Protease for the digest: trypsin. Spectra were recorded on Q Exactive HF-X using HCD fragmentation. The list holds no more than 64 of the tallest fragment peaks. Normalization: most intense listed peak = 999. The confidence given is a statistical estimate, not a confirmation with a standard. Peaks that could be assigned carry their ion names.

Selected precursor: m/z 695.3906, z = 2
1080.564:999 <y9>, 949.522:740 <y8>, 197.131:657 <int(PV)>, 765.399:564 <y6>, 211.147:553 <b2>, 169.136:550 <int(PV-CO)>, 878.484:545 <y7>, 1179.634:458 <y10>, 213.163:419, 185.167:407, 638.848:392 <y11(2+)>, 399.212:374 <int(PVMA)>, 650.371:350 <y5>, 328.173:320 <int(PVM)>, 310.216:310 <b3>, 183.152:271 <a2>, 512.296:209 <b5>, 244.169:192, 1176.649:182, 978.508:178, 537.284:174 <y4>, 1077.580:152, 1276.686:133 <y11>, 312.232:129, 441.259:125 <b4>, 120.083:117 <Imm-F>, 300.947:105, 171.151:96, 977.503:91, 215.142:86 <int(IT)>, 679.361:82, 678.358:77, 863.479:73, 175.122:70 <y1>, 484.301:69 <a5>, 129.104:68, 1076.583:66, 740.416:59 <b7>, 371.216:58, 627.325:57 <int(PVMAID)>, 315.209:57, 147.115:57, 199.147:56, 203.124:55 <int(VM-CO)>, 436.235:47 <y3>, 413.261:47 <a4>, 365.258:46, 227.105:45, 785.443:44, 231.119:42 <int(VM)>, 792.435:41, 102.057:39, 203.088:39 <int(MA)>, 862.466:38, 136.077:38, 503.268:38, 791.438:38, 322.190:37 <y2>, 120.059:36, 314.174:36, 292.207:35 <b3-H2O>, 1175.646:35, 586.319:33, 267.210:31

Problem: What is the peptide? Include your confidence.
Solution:
1. IPVMAIDITNFR (0.99)
Likely interfering peptide: LVVVDALSFEAPK, charge 2, m/z 694.41; its peaks: y1 147.115, b2 213.163, y2 244.169, b3 312.232, y3 315.209, y6 678.358, y7 791.438, y9 977.503, y10 1076.583, y11 1175.646